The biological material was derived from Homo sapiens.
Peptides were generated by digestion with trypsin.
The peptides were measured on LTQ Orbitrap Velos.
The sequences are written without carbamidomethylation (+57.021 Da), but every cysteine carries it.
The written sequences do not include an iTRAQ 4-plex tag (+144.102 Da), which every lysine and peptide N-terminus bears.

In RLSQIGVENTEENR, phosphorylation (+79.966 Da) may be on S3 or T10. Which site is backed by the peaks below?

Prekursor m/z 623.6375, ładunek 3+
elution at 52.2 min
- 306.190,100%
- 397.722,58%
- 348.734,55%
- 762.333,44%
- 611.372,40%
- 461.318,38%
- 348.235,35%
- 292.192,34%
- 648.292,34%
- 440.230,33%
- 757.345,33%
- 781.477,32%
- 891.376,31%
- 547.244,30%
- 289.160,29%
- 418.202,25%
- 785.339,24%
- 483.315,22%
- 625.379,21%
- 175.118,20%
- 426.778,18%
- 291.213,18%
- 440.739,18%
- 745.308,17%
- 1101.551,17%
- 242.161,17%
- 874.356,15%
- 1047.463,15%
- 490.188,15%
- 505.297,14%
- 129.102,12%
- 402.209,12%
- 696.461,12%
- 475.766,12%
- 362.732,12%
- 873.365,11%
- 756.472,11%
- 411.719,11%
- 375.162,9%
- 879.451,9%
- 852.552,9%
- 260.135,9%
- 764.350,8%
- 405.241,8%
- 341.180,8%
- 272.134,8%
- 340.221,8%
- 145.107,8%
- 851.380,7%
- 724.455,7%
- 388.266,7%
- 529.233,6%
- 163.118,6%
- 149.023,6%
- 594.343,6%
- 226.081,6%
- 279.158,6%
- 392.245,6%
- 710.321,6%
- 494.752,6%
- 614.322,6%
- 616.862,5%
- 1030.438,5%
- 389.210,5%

The modification is on S3: RLS[+79.9663]QIGVENTEENR. The modification must be on S3, not on T10, to fit b6(2+) at 440.230, y5 at 648.292 and y6 at 762.333.

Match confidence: confident
Peak annotations: whole tag 145.11 | y1 175.12 | b3-98(2+) 242.16 | y2-17 272.13 | y2 289.16 | b4-98(2+) 306.19 | b5-98(2+) 362.73 | b5(2+) 411.72 | y3 418.20 | b6(2+) 440.23 | b6(2+) iso1 440.74 | b3-98 483.32 | b8-98(2+) 505.30 | y4-18 529.23 | y4 547.24 | b4-98 611.37 | y5 648.29 | b5-98 724.46 | y6-17 745.31 | y6 762.33 | b6-98 781.48 | y7-18 873.37 | y7-17 874.36 | b6 879.45 | y7 891.38 | y9-17 1030.44 | y9 1047.46